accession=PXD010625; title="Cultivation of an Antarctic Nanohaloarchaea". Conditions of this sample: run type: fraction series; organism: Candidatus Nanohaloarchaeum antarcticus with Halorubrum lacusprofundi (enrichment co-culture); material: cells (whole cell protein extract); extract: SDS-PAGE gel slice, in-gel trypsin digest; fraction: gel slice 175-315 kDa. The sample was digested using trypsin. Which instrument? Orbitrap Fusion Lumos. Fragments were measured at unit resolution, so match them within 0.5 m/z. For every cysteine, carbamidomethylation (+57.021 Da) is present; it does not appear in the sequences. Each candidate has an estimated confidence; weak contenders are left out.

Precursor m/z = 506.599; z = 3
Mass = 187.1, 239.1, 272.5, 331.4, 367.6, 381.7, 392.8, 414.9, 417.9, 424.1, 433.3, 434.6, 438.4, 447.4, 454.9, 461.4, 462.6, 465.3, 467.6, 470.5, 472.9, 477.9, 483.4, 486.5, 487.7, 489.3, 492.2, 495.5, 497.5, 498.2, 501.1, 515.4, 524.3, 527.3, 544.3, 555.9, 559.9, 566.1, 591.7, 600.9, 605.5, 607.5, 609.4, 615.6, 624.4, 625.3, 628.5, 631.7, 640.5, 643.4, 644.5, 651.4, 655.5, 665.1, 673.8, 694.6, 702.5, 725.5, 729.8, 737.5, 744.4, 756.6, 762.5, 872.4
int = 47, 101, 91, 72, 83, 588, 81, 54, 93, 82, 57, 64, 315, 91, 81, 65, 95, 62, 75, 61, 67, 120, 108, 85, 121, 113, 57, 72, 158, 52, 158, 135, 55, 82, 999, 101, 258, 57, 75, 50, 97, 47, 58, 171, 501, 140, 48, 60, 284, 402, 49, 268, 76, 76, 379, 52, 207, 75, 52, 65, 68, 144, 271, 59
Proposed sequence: THATVDHIVPTGNR
Match probability: 99%
Other contenders: n/a
Share of listed intensity explained: 41%
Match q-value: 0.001
Fragment matches:
ion	m/z
b2	239.1
b7^2	381.7
b8^2	438.4
y8^2 or y4	447.4
b9^2	487.7
y5-NH3 or b10-H2O^2	527.3
y5	544.3
b12^2	615.6
y12^2	640.5
y6	643.4
y6 iso1	644.5
y7	756.6
b7	762.5